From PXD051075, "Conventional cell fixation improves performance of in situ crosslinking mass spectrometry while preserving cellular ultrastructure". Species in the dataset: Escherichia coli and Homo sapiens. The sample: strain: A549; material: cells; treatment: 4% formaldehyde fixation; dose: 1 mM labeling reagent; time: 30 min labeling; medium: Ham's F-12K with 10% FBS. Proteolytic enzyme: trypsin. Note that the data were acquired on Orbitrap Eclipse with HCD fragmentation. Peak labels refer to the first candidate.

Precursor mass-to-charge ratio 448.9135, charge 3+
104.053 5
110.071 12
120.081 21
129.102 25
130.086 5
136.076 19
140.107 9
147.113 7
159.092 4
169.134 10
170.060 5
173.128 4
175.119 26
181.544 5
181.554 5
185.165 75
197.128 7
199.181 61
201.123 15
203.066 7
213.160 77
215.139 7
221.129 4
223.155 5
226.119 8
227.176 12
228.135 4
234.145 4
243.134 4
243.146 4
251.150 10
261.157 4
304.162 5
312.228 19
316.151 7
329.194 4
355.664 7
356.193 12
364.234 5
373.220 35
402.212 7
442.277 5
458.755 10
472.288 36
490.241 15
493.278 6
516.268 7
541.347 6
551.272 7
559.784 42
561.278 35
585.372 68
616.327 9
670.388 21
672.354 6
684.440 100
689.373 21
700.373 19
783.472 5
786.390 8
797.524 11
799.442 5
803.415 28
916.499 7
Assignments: y1 +R (175.119), y2 +E (304.162), y3 +W (490.241), y4 +A (561.278), y5 +K (689.373), y6 +N (803.415), y6^2 (402.212), y7 +I (916.499), y7^2 (458.755), y8^2 +D (516.268), y9^2 +S (559.784), y10^2 +I (616.327), b2 +LI (227.176), y6-NH3 (786.390), y9-NH3^2 (551.272), a2 (199.181), internal ISD (316.151), imm. W (159.092)
Suggested sequence: LISDINKAWER
Confidence: very high
Mods: none
Monoisotopic mass: 1343.7197 Da
Backbone bonds with an ion: 10 of 10
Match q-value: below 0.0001
Order taken from the database: none